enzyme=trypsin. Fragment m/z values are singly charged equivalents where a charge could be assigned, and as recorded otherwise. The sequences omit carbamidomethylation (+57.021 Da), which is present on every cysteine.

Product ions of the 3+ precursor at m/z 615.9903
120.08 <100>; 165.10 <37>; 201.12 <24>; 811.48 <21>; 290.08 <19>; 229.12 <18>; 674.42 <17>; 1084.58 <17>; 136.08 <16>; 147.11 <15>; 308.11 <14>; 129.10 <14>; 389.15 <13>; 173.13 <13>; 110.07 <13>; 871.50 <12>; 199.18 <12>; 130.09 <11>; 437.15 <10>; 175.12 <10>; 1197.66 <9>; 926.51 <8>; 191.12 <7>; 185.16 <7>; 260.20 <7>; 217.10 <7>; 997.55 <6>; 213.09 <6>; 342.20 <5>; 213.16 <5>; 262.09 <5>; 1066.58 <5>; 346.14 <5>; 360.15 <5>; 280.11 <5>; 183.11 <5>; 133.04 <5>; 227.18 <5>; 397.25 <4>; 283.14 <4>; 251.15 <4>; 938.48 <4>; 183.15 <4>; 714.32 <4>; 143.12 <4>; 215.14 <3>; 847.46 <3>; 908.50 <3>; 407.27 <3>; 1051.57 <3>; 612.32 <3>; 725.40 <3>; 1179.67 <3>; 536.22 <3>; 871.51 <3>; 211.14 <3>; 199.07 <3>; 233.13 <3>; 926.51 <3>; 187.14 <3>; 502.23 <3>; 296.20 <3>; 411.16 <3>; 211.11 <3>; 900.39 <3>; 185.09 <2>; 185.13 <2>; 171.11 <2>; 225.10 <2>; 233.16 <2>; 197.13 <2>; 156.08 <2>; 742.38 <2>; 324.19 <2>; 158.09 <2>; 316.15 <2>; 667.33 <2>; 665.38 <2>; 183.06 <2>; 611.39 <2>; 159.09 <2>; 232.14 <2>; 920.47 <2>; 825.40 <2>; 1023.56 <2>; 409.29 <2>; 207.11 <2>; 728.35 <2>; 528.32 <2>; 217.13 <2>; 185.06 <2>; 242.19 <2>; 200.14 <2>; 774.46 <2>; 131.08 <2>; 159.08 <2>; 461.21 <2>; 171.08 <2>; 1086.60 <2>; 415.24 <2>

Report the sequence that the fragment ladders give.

The precursor ion (m/z 615.9903, charge 3+) has a neutral mass of 1844.949 Da.

y series read C-terminus first; origin at water plus a proton (19.018):
y1 147.11: +128.09 = K
y2 260.20: +113.09 = L/I
y3 407.27: +147.07 = F
y 674.42: +267.15 = an unread stretch
y 811.48: +137.06 = H
y 926.51: +115.03 = maybe D
y 997.55: +71.04 = A
y 1084.58: +87.03 = S
y 1197.66: +113.08 = L/I
Mass difference, last y ion to MH+: 648.30 = an unread stretch

Beginning at a proton (1.007), read the b ions from the N-terminus:
b2 308.11: +307.10 = a gap consistent with C(+57.02) + F
b3 437.15: +129.04 = E
b4 536.22: +99.07 = V

The complement of y 1197.66 lies 113.08 from b 536.22: L/I

The steps fix [gap 307.10]EVLLSA[gap 115.03]H[gap 267.15]FLK, where a mass stands for residues that they leave open. I and L are not distinguished.

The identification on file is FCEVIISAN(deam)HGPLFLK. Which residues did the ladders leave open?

307.10 = FC(cam) (calculated 307.099)
115.03 = N(deam) (calculated 115.027)
267.15 = GPL (calculated 267.158)
Total: 1844.949 Da calculated, 1844.949 Da from the precursor.

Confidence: 99%
Peak assignments: immonium F 120.08 | int IS 201.12 | y7 811.48 | int CE 290.08 | int EV 229.12 | y6 674.42 | y10 1084.58 | y1 147.11 | b2 308.11 | y1-18 129.10 | int CEV 389.15 | int IS-28 173.13 | immonium H 110.07 | int II-28 199.18 | y1-17 130.09 | b3 437.15 | y11 1197.66 | y8 926.51 | int VI-28 185.16 | y2 260.20 | y9 997.55 | int EVI 342.20 | int VI 213.16 | int CE-28 262.09 | a2 280.11 | int IS-18 183.11 | immonium C(cam) 133.04 | int II 227.18 | int PL-28 183.15 | y3 407.27 | b4 536.22 | int PL 211.14 | int CEVI 502.23 | int SAN(deam)H 411.16 | int EV-18 211.11 | int EVI-18 324.19 | y2-18 242.19 | int SA-28 131.08 | int SA 159.08 | int GPLF 415.24